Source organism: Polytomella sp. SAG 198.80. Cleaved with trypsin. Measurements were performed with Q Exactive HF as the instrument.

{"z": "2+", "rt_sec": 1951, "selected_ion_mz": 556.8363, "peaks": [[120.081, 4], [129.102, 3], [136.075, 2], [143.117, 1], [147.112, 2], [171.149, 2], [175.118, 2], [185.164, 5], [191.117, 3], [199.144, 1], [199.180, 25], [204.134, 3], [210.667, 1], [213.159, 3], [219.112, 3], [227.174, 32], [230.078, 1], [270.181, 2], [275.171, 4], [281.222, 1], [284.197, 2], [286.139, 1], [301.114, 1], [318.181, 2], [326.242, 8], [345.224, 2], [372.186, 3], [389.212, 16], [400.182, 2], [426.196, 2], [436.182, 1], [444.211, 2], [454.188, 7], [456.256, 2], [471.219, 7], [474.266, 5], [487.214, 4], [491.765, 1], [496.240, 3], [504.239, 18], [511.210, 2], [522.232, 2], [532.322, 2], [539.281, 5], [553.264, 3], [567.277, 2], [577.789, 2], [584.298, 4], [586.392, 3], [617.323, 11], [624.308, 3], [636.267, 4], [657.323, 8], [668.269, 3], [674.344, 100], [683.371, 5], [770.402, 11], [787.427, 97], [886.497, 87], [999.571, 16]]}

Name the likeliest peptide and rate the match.
ILVLGLDNAGK
Match probability: 0.99
Also possible: none in contention

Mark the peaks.
674.344 y7, 787.427 y8, 886.497 y9, 227.174 b2, 199.180 a2, 504.239 y5, 999.571 y10, 389.212 y4, 770.402 y8-NH3, 617.323 y6, 326.242 b3, 657.323 y7-NH3, 185.164 int(LV-CO), 275.171 y3, 487.214 y5-NH3, 204.134 y2, 213.159 int(LV), 129.102 y1-H2O, 372.186 y4-NH3, 270.181 int(VLG), 400.182 int(GLDN), 147.112 y1, 284.197 int(LGL), 301.114 int(DNA), 230.078 int(DN), 286.139 int(GLD)